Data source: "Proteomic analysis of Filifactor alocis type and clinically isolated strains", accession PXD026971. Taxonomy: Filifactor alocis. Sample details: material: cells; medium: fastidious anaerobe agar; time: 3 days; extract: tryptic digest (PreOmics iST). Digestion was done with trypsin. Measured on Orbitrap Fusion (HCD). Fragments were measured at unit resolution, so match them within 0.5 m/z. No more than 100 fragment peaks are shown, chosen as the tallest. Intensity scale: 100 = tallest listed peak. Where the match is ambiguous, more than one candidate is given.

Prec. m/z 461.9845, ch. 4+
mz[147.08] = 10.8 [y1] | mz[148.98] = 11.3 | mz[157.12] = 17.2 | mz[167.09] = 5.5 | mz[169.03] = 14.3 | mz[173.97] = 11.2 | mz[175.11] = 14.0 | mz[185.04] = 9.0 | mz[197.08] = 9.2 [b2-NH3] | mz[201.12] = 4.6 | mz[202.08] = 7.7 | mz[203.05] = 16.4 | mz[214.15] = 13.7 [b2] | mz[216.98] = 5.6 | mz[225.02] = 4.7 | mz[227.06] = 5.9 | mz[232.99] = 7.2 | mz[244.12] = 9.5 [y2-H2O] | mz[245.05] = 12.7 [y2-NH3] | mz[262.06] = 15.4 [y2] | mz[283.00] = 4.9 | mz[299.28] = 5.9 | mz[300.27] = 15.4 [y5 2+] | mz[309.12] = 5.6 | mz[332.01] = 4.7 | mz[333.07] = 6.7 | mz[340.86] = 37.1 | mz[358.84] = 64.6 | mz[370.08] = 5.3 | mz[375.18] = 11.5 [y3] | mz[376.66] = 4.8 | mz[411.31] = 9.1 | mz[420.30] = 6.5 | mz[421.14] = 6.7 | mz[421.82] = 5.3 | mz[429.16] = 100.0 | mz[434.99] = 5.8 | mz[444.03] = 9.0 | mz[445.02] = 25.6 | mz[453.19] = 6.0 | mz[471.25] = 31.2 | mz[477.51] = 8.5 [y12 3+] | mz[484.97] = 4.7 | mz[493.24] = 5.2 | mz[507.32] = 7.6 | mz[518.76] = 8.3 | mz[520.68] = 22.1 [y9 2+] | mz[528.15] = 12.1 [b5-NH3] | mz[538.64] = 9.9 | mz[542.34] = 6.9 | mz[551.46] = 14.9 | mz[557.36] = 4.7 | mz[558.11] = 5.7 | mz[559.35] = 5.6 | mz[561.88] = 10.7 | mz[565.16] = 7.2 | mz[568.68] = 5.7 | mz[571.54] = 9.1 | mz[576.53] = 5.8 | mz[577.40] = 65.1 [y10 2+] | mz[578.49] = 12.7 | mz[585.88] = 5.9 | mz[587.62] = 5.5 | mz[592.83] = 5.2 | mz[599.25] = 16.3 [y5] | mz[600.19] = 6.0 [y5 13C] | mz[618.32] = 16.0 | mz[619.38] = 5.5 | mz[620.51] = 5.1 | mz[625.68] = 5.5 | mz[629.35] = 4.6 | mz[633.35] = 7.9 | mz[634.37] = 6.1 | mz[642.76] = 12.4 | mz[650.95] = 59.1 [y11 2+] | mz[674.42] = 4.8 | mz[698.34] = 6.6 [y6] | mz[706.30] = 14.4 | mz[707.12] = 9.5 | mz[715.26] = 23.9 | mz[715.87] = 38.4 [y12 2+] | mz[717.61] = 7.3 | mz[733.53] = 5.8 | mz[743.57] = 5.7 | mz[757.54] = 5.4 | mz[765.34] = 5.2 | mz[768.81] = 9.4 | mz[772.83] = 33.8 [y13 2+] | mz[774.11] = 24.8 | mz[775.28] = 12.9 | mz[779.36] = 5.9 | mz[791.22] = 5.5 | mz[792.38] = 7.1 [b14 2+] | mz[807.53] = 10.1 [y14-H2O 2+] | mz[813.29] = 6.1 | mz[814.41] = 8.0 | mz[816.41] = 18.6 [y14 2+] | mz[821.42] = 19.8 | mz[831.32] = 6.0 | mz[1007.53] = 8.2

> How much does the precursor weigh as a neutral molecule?
That works out to 1843.909 Da: (m/z − 1.00728) × 4.

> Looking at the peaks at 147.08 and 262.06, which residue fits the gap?
Peak-to-peak difference 114.98; matches aspartate (D), residue mass 115.03.

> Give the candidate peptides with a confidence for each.
VNSDEFIDRAVHSLDK
Probability: 99%

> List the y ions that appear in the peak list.
y1, y2, y3, y5, y6, y9, y10, y11, y12, y13 and y14.

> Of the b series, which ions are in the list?
b2 and b14.

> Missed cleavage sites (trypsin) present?
n = 1; after R9.